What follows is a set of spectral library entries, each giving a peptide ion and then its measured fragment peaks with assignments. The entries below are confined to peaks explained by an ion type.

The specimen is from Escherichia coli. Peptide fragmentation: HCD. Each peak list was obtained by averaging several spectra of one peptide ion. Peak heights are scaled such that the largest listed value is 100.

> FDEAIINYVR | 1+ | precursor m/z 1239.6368
86.0970 14 L/I immonium
112.0874 4 R-NH3 immonium
120.0811 4 F immonium
136.0759 12 Y immonium
175.1188 83 y1+
201.0882 4 int. EA
228.1359 6 int. IN
235.1077 4 a2+
250.1173 3 int. NY-CO
263.1040 5 b2+
274.1892 10 y2+
278.1163 5 int. NY
314.1719 5 int. EAI
316.1148 11 int. DEA
377.1822 3 int. NYV
391.2009 11 int. INY
392.1469 6 b3+
429.1993 4 int. DEAI
437.2508 5 y3+
463.1807 38 b4+
548.2733 13 a5+
576.2673 25 b5+
647.3510 5 y5-NH3+
664.3866 6 y5+
689.3492 5 b6+
848.4929 32 y7+
966.4545 4 b8+
977.5386 100 y8+
1075.5419 3 y9-NH3+
1221.6177 4 precursor-H2O+
1222.6129 16 precursor-NH3+
Match confidence: 0.99

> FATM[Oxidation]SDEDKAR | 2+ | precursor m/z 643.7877
120.0810 72 F immonium
175.1191 74 y1+
191.1182 61 a2+
219.1132 73 b2+
246.1562 15 y2+
249.0910 28 int. TM[Oxidation]
302.1502 15 b3-H2O+
320.1611 20 b3+
374.2517 36 y3+
452.2124 14 y8-CH4SO++
484.2125 28 y8++
489.2792 11 y4+
502.7379 52 y9-CH4SO++
525.7301 27 y9-H2O++
534.7359 99 y9++
561.2479 18 y10-H2O++
570.2530 37 y10++
611.7888 57 precursor-CH4SO++
618.3182 17 y5+
634.7871 49 precursor-H2O++
733.3463 30 y6+
820.3809 100 y7+
903.4159 31 y8-CH4SO+
967.4156 28 y8+
1004.4588 31 y9-CH4SO+
1068.4618 23 y9+
Match confidence: 0.99